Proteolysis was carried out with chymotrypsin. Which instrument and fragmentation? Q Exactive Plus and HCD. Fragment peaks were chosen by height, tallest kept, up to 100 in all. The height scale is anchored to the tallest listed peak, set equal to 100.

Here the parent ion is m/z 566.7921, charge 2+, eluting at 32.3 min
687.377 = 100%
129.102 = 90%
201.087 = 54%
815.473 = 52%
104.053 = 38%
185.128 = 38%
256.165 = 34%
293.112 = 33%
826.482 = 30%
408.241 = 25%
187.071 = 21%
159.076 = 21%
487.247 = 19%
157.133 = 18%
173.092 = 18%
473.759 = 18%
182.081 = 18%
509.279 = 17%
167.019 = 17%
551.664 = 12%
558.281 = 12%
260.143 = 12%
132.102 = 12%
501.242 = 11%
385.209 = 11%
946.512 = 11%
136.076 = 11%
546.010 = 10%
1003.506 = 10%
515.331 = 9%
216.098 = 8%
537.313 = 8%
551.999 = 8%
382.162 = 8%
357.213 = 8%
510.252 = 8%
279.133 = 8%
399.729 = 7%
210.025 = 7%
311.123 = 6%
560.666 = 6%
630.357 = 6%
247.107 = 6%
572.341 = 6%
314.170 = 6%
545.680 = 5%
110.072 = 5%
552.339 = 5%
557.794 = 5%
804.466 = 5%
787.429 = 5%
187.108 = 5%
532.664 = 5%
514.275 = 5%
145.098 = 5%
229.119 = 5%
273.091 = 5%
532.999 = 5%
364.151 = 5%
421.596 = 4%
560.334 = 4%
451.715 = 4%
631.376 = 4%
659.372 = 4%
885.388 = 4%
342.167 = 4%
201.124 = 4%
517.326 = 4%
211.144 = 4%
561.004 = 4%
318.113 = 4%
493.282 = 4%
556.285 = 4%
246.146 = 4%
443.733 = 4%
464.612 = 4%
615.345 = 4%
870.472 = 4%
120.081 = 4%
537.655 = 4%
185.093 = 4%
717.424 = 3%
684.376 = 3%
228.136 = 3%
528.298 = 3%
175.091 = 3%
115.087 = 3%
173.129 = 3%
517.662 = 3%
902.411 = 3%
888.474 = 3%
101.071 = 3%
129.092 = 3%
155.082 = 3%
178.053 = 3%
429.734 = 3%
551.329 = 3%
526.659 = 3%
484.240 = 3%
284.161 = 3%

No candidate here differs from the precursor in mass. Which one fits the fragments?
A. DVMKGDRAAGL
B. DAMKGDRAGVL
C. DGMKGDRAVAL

DAMKGDRAGVL, choice B. The b and y ion matches total 4 for A, 14 for B and 3 for C.

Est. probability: 99%
Peak assignments: Imm-M = 104.05, y1 = 132.10, a2 = 159.08, b2 = 187.07, int. AGV = 228.14, b3 = 318.11, y8-NH3(2+) = 399.73, y8(2+) = 408.24, b9(2+) = 451.72, y9(2+) = 473.76, b10(2+) = 501.24, y10(2+) = 509.28, y5 = 515.33, precursor-H2O(2+) = 557.79, precursor-NH3(2+) = 558.28, y6 = 630.36, y7 = 687.38, y8 = 815.47, b9-NH3 = 885.39, b9 = 902.41, y9 = 946.51